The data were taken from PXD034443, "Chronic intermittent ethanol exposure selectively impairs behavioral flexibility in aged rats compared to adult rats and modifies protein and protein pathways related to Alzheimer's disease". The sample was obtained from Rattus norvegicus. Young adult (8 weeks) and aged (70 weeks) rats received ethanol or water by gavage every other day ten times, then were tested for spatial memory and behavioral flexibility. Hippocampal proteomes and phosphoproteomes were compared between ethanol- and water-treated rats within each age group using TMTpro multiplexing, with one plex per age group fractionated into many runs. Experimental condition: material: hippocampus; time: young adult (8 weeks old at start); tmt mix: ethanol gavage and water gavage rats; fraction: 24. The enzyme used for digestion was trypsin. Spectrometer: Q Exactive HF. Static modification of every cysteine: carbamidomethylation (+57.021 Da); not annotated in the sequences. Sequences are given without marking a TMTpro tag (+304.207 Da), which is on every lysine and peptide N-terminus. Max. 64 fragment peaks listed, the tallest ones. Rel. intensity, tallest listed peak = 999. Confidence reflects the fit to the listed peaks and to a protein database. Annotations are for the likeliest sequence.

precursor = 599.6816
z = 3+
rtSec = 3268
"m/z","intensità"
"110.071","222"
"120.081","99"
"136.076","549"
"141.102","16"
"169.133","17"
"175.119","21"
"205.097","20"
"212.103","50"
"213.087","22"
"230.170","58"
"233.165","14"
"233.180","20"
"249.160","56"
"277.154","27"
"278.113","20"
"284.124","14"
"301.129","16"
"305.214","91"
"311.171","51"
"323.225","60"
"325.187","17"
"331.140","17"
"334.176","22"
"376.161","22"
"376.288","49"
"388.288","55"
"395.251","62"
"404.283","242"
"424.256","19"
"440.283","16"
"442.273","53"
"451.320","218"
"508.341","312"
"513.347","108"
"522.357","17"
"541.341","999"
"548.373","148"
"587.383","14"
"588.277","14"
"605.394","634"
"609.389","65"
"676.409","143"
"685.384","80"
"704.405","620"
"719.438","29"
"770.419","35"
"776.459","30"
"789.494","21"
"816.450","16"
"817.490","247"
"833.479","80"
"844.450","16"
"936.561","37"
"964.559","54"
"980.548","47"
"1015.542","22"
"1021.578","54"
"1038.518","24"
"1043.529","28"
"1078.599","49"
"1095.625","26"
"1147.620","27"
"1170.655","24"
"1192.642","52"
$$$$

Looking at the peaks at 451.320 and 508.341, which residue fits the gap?
Here the gap is 57.021, a match for glycine (G) with its residue mass of 57.021.

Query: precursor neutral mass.
1796.023 Da, from (m/z − 1.00728) × 3.

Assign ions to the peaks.
y_1	451.320
y_2	508.341
y_3	605.394
y_4	719.438
y_5	776.459
y_6	833.479
y_7	980.548
b_1	404.283
b_2	541.341
b_3	704.405
b_4	817.490
b_5	964.559
b_6	1021.578
b_7	1078.599
b_8	1192.642
y_3-H2O	587.383
y_6-NH3	816.450
a_1	376.288
a_2	513.347
a_3	676.409
a_4	789.494
a_5	936.561
FG internal	205.097
NP internal	212.103
YL-CO internal	249.160
YL internal	277.154
HY internal	301.129
FGGN internal	376.161
Imm-H	110.071
Imm-F	120.081
Imm-Y	136.076
intact tag	305.214

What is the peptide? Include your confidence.
VHYLFGGNPGK (confidence 0.99)

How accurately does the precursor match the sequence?
Calculated m/z 599.6816 implies an error of 0.0 ppm.

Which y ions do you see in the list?
y1, y2, y3, y4, y5, y6 and y7.

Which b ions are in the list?
b1, b2, b3, b4, b5, b6, b7 and b8.